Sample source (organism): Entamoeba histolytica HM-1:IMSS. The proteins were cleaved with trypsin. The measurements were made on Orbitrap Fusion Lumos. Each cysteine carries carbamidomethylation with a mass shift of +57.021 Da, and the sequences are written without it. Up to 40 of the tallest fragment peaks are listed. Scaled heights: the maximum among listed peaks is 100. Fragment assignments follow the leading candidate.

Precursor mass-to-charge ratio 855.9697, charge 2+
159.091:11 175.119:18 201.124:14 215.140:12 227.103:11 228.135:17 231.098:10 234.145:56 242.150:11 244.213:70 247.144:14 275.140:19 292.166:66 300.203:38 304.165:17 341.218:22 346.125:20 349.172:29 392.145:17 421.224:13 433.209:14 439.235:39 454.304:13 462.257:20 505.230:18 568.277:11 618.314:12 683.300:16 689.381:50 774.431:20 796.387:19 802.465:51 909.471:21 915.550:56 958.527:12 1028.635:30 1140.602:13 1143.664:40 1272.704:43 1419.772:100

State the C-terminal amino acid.
Residue: lysine (K).

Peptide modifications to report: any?
No.

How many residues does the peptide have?
Peptide length = 14 residues.

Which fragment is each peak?
228.135 = int. IN | 234.145 = y2+ | 275.140 = b2-NH3+ | 292.166 = b2+ | 341.218 = int. IIN | 349.172 = y3+ | 392.145 = int. FED | 421.224 = b3-H2O+ | 439.235 = b3+ | 454.304 = int. IIIN | 462.257 = y4+ | 505.230 = int. FEDI | 568.277 = b4+ | 683.300 = b5+ | 689.381 = y6+ | 774.431 = y13++ | 796.387 = b6+ | 802.465 = y7+ | 909.471 = b7+ | 915.550 = y8+ | 1028.635 = y9+ | 1143.664 = y10+ | 1272.704 = y11+ | 1419.772 = y12+

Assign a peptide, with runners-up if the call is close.
YKFEDIIINLIDSK
Reliability: 99%

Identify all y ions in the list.
y2, y3, y4, y6, y7, y8, y9, y10, y11, y12 and y13.